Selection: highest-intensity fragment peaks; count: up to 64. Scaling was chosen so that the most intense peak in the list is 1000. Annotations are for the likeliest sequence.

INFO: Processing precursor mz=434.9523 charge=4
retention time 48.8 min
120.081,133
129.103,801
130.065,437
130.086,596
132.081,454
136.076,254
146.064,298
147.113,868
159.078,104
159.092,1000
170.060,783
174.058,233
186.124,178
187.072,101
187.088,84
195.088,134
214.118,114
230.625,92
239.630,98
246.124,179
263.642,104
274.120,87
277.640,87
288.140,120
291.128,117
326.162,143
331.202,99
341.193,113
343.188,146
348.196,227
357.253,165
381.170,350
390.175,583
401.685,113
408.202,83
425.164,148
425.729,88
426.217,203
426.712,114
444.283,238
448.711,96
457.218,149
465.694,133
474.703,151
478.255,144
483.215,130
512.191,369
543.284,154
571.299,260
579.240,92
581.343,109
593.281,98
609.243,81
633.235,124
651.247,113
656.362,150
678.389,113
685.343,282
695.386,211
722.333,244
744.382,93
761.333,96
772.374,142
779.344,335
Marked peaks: 147.113 y1, 341.193 y3, 478.255 y4, 239.630 y4^2, 593.281 y5, 779.344 y7, 390.175 y7^2, 483.215 y8^2, 343.188 b2, 571.299 b4, 685.343 b5, 772.374 b6, 129.103 y1-18, 130.086 y1-17, 288.140 y5-18^2, 761.333 y7-18, 381.170 y7-18^2, 474.703 y8-17^2, 326.162 b2-17, 277.640 b4-17^2, 744.382 a6, 159.078 internal GE-28, 187.072 internal GE, 195.088 internal HG, 246.124 internal SW-28, 274.120 internal SW, 159.092 W immonium
Best hit: WRVENSWGEDHGHK (0.99)
Chemical formula: C76H105N25O23
Bonds covered: 9 of 13
Observed mass: 1735.780 Da
Residues whose order the peaks leave open: W1-R2, V3-E4, G8-E9, G12-H13

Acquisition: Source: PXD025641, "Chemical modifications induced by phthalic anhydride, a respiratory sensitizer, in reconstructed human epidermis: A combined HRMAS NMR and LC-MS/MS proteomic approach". Source organism: Homo sapiens. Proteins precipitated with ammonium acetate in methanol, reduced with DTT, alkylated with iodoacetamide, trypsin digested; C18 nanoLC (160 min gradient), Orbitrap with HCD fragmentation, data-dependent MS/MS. The digest was prepared with trypsin. Recorded on Q Exactive HF.